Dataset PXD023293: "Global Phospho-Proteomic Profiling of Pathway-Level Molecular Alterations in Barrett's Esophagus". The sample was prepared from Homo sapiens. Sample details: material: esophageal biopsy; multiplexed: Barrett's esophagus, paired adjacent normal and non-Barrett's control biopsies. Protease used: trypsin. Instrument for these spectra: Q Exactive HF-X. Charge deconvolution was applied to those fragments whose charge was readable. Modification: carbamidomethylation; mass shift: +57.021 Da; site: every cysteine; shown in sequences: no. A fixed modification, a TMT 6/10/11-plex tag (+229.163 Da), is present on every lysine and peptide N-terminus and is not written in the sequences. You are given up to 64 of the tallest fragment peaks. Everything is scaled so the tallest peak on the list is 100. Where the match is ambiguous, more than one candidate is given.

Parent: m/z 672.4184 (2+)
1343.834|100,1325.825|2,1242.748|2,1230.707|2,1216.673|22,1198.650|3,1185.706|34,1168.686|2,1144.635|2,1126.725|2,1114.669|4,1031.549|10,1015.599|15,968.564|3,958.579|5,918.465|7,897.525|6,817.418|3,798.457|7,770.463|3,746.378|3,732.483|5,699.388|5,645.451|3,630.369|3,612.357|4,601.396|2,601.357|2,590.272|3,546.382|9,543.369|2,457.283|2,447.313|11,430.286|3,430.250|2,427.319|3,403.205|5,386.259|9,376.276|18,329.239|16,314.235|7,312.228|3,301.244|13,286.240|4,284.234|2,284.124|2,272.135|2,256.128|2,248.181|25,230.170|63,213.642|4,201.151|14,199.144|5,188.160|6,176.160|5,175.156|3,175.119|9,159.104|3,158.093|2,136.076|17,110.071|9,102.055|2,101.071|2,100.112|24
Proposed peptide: VGPESVVAK
Confidence in the match: high
Runners-up: none found
Modifications: only the fixed ones; Formula: C55[13C]8H108N12[15N]2O17; Calculated monoisotopic mass: 1342.8226 Da; Explained intensity: 53%; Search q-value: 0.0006; From protein: Tenascin-X (TNXB, P22105)
Ions assigned: 376.276 (y1+) | 447.313 (y2+) | 546.382 (y3+) | 645.451 (y4+) | 732.483 (y5+) | 958.579 (y7+) | 1015.599 (y8+) | 329.239 (b1+) | 386.259 (b2+) | 612.357 (b4+) | 699.388 (b5+) | 798.457 (b6+) | 897.525 (b7+) | 968.564 (b8+) | 430.286 (y2-NH3+) | 301.244 (a1+) | 770.463 (a6+) | 1343.834 (parent+) | 284.124 (internal GPE) | 102.055 (immonium E) | 230.170 (whole tag)